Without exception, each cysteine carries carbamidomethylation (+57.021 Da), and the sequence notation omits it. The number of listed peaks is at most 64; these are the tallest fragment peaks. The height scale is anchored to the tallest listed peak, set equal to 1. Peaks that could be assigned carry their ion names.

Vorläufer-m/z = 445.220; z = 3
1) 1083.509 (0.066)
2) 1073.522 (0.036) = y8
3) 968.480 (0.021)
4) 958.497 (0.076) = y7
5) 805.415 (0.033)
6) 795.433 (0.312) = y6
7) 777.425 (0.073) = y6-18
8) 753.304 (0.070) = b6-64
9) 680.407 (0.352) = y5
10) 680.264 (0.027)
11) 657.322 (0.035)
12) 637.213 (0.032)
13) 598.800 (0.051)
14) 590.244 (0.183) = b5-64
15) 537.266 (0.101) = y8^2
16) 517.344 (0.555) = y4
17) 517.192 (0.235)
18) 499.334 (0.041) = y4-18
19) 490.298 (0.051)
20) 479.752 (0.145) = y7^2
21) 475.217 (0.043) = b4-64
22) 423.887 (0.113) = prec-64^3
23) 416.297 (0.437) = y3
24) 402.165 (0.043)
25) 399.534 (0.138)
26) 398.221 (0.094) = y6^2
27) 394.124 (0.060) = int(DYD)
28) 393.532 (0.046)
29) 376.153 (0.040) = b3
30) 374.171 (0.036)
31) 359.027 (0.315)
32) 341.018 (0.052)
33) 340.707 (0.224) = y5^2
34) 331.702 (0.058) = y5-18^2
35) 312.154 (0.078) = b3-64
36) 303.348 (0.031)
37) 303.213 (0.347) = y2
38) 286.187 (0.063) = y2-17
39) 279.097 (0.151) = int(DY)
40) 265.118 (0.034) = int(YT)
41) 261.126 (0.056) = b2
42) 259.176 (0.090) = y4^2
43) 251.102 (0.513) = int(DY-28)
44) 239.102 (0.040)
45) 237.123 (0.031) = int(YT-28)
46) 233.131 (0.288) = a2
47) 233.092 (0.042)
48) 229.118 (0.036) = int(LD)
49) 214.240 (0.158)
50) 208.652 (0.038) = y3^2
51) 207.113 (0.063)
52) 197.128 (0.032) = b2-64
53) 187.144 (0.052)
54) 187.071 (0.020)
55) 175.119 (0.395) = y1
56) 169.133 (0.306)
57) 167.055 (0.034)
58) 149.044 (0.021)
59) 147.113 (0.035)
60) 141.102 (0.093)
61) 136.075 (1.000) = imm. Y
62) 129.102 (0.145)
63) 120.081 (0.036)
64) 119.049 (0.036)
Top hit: M[+15.9949]LDYDYTIKR (confidence 99%)
Mods: oxidation on M1 | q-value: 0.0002 | Observed mass: 1332.638 Da | Residues whose order the peaks leave open: M1-L2

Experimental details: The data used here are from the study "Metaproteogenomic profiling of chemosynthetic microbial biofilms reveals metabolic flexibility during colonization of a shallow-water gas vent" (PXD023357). Sample conditions: organism: microbial mat metagenome (Epsilon- and Gammaproteobacteria); material: filamentous microbial biofilm; setting: shallow-water marine gas vent, about 3 m depth; extract: total protein, Laemmli buffer and urea, in-gel trypsin digest; method: label-free nanoLC-MS/MS, C18, Q Exactive HF, data-dependent acquisition. Digest: trypsin.